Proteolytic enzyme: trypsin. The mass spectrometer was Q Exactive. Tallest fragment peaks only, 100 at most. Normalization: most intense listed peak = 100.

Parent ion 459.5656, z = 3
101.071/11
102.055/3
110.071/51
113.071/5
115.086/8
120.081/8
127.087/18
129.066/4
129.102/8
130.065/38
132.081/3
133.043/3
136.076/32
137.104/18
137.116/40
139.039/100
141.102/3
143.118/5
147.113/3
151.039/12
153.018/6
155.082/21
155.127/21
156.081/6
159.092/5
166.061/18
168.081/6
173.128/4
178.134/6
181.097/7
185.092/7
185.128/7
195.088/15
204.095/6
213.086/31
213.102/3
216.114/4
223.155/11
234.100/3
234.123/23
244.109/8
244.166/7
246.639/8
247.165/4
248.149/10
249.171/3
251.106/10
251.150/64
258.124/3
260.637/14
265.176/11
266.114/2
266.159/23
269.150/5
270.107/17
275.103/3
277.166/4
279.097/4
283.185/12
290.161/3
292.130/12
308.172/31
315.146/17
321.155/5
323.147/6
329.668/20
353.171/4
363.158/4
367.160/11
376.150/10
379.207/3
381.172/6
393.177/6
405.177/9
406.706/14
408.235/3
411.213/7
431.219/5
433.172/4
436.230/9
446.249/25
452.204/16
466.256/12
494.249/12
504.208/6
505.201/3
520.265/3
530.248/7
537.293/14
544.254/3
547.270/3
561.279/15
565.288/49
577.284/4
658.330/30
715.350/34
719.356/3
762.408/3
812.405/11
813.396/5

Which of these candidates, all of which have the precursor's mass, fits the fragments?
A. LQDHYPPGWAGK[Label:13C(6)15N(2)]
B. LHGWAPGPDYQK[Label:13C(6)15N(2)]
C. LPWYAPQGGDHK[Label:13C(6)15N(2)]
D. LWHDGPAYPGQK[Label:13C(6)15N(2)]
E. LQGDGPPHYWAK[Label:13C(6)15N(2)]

Candidate B, LHGWAPGPDYQK[Label:13C(6)15N(2)].

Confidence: secure
Annotated peaks: 155.127 y1+ +K[Label:13C(6)15N(2)], 283.185 y2+ +Q, 446.249 y3+ +Y, 561.279 y4+ +D, 658.330 y5+ +P, 329.668 y5++, 715.350 y6+ +G, 812.405 y7+ +P, 406.706 y7++, 251.150 b2+ +LH, 308.172 b3+ +G, 494.249 b4+ +W, 565.288 b5+ +A, 719.356 b7+ +PG, 137.116 y1-H2O+, 265.176 y2-H2O+, 266.159 y2-NH3+, 544.254 y4-NH3+, 321.155 y5-NH3++, 290.161 b3-H2O+, 223.155 a2+, 466.256 a4+, 537.293 a5+, 270.107 int. GPD, 315.146 int. GWA, 367.160 int. PGPD, 376.150 int. PDY, 433.172 int. GPDY, 452.204 int. HGWA, 504.208 int. PDYQ, 101.071 imm(Q), 110.071 imm(H), 136.076 imm(Y), 159.092 imm(W)